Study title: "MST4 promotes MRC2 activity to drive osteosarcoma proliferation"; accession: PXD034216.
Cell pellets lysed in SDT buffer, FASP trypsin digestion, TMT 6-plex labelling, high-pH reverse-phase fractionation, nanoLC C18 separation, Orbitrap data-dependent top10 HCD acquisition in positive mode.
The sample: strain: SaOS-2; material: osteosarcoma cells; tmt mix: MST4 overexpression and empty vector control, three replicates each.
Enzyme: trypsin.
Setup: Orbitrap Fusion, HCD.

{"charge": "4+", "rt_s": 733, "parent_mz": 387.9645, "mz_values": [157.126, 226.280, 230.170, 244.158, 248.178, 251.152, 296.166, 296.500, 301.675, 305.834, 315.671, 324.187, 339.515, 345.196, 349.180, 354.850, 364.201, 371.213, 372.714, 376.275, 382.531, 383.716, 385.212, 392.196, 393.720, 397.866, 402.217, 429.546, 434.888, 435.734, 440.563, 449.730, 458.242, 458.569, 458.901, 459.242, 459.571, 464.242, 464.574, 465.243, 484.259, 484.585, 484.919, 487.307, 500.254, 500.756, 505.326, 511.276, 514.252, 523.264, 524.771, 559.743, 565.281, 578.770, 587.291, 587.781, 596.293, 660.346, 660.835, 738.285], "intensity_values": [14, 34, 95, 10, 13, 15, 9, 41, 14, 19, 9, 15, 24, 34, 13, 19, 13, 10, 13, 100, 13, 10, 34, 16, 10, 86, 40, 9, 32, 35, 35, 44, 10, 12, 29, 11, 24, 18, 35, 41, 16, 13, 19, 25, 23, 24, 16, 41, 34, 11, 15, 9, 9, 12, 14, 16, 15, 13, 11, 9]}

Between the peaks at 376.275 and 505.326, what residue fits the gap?
Delta = 129.051; match: glutamate (E) (residue mass 129.043).

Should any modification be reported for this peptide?
Yes, the peptide bears a TMT 6/10/11-plex tag on the N-terminus and a TMT 6/10/11-plex tag on K8.

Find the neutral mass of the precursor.
1547.829 Da, where the mass equals 4 times (m/z − 1.00728).

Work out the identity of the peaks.
- 230.17: cleaved tag
- 244.16: y2-H2O²⁺
- 251.15: b2²⁺
- 305.83: b5³⁺
- 315.67: b3²⁺
- 345.20: b1
- 376.28: y1
- 385.21: b4-NH3²⁺
- 393.72: b4²⁺
- 402.22: y7³⁺
- 449.73: b5-NH3²⁺
- 458.24: b5²⁺
- 487.31: y2-H2O
- 505.33: y2
- 514.25: b6-NH3²⁺
- 524.77: y6²⁺
- 578.77: b7-NH3²⁺
- 587.29: b7²⁺

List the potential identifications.
[+229.1629]-DREREEEK[+229.1629] (secure)